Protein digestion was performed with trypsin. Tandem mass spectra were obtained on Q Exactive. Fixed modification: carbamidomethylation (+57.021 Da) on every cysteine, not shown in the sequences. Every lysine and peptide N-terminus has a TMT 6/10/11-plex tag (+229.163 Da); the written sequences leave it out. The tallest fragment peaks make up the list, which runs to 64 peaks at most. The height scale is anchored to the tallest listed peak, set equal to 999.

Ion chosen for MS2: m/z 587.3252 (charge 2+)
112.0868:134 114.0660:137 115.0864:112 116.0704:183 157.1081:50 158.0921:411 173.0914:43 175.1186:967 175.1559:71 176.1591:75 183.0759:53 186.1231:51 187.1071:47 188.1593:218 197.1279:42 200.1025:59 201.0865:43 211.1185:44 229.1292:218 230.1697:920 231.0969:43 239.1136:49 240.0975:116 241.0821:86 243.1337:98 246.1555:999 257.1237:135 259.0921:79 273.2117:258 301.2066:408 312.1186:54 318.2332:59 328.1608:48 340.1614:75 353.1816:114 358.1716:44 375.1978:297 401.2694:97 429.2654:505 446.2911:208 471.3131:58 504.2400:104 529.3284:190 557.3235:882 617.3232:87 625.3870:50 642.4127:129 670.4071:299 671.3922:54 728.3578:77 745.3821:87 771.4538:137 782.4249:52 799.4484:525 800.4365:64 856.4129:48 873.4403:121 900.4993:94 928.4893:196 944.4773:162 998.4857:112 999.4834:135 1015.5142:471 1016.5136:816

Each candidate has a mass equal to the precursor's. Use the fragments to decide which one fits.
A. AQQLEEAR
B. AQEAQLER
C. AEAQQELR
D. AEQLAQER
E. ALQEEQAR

A, peptide AQQLEEAR.

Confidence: 99%
Peak annotations: y2 at 246.1555, y1 at 175.1186, cleaved tag at 230.1697, b3 at 557.3235, b5 at 799.4484, b2 at 429.2654, y1-NH3 at 158.0921, b1 at 301.2066, b4 at 670.4071, y3 at 375.1978, a1 at 273.2117, y2-NH3 at 229.1292, b6 at 928.4893, a3 at 529.3284, a5 at 771.4538, internal-QQ at 257.1237, Imm-R-NH3 at 112.0868, a4 at 642.4127, y7 at 873.4403, y4 at 504.2400, internal-LE at 243.1337, a2 at 401.2694, a6 at 900.4993, y6 at 745.3821, y5 at 617.3232, internal-EE-H2O at 241.0821, internal-EE at 259.0921, y6-NH3 at 728.3578, internal-EA-H2O at 183.0759, b5-NH3 at 782.4249, y1-H2O at 157.1081, y7-NH3 at 856.4129, y3-NH3 at 358.1716, internal-EE-CO at 231.0969, internal-EA at 201.0865, internal-EA-CO at 173.0914